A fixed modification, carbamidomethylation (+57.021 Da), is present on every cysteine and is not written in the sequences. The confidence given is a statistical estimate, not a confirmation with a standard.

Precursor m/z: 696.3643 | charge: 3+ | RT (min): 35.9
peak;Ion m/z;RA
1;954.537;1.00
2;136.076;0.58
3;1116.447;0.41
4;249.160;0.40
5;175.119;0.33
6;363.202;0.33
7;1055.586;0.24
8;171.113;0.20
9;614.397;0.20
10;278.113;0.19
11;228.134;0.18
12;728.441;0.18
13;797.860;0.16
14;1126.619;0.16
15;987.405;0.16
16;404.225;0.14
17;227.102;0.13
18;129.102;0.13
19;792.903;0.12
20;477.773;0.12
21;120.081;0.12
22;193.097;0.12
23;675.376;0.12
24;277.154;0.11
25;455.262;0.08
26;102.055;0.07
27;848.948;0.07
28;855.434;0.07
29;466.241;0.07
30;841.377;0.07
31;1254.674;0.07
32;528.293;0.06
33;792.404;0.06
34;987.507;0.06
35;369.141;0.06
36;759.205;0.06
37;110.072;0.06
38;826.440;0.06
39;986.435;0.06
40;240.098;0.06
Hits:
  LGGYLAEEQATPENPTIRK (confidence 0.99)
Modifications: none; Calculated mass: 2086.0695 Da; Precursor mass error: +0.8 ppm; Share of listed intensity explained: 61%; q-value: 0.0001; From protein: DnaJ homolog subfamily C member 13 (DNAJC13, O75165); Taxon: Homo sapiens; Precursor neutral mass: 2086.071 Da
Peak labels:
mz,ion
614.397,y5
728.441,y6
954.537,y8
477.773,y8^2+
1055.586,y9
528.293,y9^2+
1126.619,y10
1254.674,y11
792.404,y14^2+
848.948,y15^2+
987.507,y18^2+
171.113,b2
228.134,b3
129.102,y1-H2O
227.102,int. PE
249.160,int. YL-CO
277.154,int. YL
278.113,int. GGY
102.055,E immonium
136.076,Y immonium

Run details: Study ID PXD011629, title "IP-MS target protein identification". Cleavage enzyme: trypsin. For these spectra the fragmentation method was HCD.